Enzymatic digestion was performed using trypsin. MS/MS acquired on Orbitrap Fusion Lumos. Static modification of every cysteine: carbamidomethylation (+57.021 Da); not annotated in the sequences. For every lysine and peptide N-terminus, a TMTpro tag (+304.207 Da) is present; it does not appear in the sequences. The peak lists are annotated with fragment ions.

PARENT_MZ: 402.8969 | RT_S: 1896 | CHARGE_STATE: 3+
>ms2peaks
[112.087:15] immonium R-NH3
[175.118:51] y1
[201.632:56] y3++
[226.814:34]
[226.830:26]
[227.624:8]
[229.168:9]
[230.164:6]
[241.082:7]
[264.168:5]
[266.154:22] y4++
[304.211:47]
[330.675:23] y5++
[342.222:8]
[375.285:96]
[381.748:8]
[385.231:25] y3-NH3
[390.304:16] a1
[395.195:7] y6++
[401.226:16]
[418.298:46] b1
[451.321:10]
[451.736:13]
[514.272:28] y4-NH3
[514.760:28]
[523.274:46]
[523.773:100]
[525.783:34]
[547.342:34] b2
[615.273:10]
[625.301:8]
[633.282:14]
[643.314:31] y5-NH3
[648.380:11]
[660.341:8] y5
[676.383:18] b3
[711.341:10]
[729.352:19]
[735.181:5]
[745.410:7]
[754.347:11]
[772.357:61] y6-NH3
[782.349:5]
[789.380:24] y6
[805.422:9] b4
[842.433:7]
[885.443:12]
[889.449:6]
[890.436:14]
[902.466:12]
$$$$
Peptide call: LEEEARR
Certainty: 0.99
Modified residues: only the fixed ones | Elemental formula: C44[13C]7H88N14[15N]2O17 | Monoisotopic mass: 1205.6689 Da | Mass error: -0.0 ppm | Order taken from the database: A5-R6